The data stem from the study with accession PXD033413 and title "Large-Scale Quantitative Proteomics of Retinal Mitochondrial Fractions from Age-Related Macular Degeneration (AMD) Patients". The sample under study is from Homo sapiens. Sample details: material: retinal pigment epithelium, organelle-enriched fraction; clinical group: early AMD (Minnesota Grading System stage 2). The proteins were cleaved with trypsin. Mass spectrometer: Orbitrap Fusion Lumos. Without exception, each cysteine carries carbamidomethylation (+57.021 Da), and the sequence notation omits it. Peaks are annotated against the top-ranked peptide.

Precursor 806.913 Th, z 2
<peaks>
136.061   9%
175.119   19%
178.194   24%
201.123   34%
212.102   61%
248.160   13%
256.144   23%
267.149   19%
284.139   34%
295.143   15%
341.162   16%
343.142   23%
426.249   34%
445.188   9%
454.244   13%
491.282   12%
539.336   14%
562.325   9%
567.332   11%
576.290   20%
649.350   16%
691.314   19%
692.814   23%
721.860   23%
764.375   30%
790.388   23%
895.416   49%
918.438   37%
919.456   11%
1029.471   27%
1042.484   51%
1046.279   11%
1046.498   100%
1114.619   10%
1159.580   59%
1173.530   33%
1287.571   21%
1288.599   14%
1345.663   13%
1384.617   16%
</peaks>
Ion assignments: 175.119 (y1), 576.290 (y4), 691.314 (y5), 790.388 (y6), 918.438 (y7), 1046.498 (y8), 1159.580 (y9), 1345.663 (y10), 721.860 (y11++), 454.244 (b4), 567.332 (b5), 1029.471 (y8-NH3), 426.249 (a4), 539.336 (a5), 341.162 (internal GPW)
Match: LGPWIQQVDQSWR
ID confidence: confident, 99%
Theoretical neutral mass: 1611.8158 Da; Intensity explained: 43%; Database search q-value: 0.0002; Protein match: Folate receptor alpha (FOLR1, P15328); Protein positions: 113-125; Organism: Homo sapiens; Measured neutral mass: 1611.811 Da; Termini: one end was not made by the enzyme; Order not shown by the fragments: L1-G2, Q10-W12